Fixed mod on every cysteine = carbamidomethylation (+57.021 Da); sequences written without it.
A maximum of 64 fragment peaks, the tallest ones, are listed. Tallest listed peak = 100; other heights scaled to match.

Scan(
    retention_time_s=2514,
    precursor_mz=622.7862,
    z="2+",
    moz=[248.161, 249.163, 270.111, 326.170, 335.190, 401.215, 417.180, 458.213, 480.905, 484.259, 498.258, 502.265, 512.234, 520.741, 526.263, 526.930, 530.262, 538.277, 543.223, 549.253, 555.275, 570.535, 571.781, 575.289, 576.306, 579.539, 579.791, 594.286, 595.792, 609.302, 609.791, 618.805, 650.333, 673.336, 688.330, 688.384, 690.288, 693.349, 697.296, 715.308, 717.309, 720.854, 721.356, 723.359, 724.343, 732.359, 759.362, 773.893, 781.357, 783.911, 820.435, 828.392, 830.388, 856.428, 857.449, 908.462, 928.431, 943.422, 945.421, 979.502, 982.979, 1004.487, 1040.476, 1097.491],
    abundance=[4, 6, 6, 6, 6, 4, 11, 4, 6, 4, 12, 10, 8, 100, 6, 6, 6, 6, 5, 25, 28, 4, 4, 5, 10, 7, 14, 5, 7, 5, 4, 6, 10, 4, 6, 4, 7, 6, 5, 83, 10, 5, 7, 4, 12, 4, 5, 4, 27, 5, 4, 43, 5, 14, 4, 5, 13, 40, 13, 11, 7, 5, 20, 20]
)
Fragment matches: 248.161 -> y2 +TK | 335.190 -> y3 +S | 498.258 -> y4 +Y | 555.275 -> y5 +G | 715.308 -> y6 +C | 828.392 -> y7 +I | 943.422 -> y8 +D | 1040.476 -> y9 +P | 520.741 -> y9++ | 1097.491 -> y10 +G | 549.253 -> y10++ | 417.180 -> b4 | 530.262 -> b5 +I | 690.288 -> b6 +C | 697.296 -> y6-H2O | 512.234 -> y9-NH3++ | 502.265 -> a5 | 270.111 -> int. GPD | 326.170 -> int. PDI | 543.223 -> int. PDICG
Ranked matches:
1. FGPDICGYSTK, probability 99%
Monoisotopic mass: 1243.5543 Da
Bonds covered: 9 of 10
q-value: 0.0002
Precursor neutral mass: 1243.558 Da

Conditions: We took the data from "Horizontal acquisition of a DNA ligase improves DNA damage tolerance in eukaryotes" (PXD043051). Sample organism: Adineta vaga. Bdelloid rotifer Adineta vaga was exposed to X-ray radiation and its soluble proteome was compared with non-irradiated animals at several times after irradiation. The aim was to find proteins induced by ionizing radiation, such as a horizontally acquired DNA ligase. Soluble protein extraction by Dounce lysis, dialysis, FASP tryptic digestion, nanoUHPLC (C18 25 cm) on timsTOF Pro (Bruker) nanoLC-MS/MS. The sample: material: whole animal soluble protein extract. Digested with trypsin. MS used: timsTOF Pro.